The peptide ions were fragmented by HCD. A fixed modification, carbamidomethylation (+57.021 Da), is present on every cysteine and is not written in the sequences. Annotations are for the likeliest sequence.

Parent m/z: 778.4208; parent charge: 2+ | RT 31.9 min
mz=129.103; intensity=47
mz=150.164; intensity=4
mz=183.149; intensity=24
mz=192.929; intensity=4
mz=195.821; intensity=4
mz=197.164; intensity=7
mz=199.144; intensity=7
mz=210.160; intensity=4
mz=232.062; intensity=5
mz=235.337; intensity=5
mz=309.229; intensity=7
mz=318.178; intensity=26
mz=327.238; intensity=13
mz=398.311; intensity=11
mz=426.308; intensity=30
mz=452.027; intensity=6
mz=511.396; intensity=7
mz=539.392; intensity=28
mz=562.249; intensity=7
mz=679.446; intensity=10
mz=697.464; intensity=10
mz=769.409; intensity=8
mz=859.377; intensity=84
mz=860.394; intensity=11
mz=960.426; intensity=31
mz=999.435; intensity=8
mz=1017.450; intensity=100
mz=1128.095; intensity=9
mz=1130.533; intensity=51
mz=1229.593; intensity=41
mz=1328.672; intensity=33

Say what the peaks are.
318.178 y4, 562.249 y6 +ED, 859.377 y9 +PAE, 960.426 y10 +T, 1017.450 y11 +G, 1130.533 y12 +L, 1229.593 y13 +V, 1328.672 y14 +V, 327.238 b3 +KVV, 426.308 b4 +V, 539.392 b5 +L, 697.464 b7 +GT, 129.103 y1-H2O, 999.435 y11-H2O, 210.160 b2-H2O, 309.229 b3-H2O, 679.446 b7-H2O, 398.311 a4, 511.396 a5, 769.409 p-H2O²⁺, 199.144 internal-VV

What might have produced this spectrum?
KVVVLGTPAEEDGGGK, probability 99%